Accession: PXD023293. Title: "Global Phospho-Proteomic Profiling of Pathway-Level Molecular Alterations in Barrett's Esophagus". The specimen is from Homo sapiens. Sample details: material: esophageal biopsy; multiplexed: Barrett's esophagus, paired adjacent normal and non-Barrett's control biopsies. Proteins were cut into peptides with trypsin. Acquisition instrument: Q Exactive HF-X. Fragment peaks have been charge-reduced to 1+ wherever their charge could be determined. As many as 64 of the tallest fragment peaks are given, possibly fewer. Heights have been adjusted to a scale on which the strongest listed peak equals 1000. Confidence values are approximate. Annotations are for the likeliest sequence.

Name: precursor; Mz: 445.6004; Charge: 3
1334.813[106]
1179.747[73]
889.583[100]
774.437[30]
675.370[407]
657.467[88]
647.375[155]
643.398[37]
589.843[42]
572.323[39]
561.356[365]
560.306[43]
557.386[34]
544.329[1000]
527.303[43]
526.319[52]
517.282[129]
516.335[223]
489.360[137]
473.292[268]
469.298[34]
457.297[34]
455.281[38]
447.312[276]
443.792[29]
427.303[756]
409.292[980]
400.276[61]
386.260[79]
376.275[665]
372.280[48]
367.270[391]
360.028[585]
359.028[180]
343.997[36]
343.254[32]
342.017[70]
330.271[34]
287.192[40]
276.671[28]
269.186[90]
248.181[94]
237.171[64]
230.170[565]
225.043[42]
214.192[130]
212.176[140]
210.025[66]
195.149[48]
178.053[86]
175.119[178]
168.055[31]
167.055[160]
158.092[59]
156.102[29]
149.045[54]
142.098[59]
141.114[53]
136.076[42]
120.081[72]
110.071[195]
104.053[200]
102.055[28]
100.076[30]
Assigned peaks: y1 at 376.275 | y2 at 447.312 | y3 at 561.356 | b2 at 386.260 | b3 at 473.292 | b4 at 544.329 | b5 at 675.370 | b6 at 774.437 | y4-NH3 at 643.398 | b3-H2O at 455.281 | b4-H2O at 526.319 | a4 at 516.335 | a5 at 647.375 | M immonium at 104.053 | cleaved tag at 230.170
Candidate sequences:
1. [+229.1629]-VGSAMVNAK[+229.1629] | 99%
Theoretical neutral mass: 1333.7794 Da
Mass error: +0.0 ppm
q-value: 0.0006
From protein: Coagulation factor XIII A chain (F13A1, P00488)
Organism: Homo sapiens
Order not fixed by the main ion series: V1-G2